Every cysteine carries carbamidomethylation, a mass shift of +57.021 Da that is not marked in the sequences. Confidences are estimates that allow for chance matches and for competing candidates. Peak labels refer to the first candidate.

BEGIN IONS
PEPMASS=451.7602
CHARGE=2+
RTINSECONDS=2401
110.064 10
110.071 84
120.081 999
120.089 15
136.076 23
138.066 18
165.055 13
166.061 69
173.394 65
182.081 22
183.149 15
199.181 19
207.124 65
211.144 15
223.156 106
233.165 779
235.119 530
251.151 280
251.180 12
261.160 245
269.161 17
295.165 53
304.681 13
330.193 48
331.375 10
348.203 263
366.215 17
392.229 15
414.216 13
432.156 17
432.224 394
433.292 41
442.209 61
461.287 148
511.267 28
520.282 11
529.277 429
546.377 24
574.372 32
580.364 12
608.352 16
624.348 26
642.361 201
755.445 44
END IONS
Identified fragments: 182.081: y1; 295.165: y2; 432.224: y3; 529.277: y4; 642.361: y5; 755.445: y6; 261.160: b2; 608.352: b5; 304.681: b5++; 414.216: y3-H2O; 511.267: y4-H2O; 233.165: a2; 580.364: a5; 183.149: int. LP-CO; 207.124: int. PH-CO; 211.144: int. LP; 223.156: int. HL-CO; 235.119: int. PH; 251.151: int. HL; 348.203: int. LPH; 461.287: int. LLPH; 110.071: immonium H; 120.081: immonium F; 136.076: immonium Y
Ranking: {"FLLPHLY": "confident, 99%"}
Modified residues: none
Elemental formula: C47H67N9O9
Monoisotopic mass: 901.5062 Da
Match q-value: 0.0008
From protein: Sulfoxide reductase catalytic subunit YedY (yedY2, A0A0D8FVU4)
Residues: 157-163
Protein's organism: Ferrimicrobium acidiphilum
Termini: one end was not made by the enzyme
Residues the ladder does not order: none

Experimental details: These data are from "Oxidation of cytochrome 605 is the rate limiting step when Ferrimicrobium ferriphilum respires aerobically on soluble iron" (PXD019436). The origin of the sample is Ferrimicrobium acidiphilum DSM 19497. Recorded for this sample: run type: fraction series; strain: DSM 19497; material: cells; fraction: basic reverse phase fraction 05. Proteolysis was carried out with trypsin. Precursors were fragmented using HCD; instrument: Orbitrap Fusion.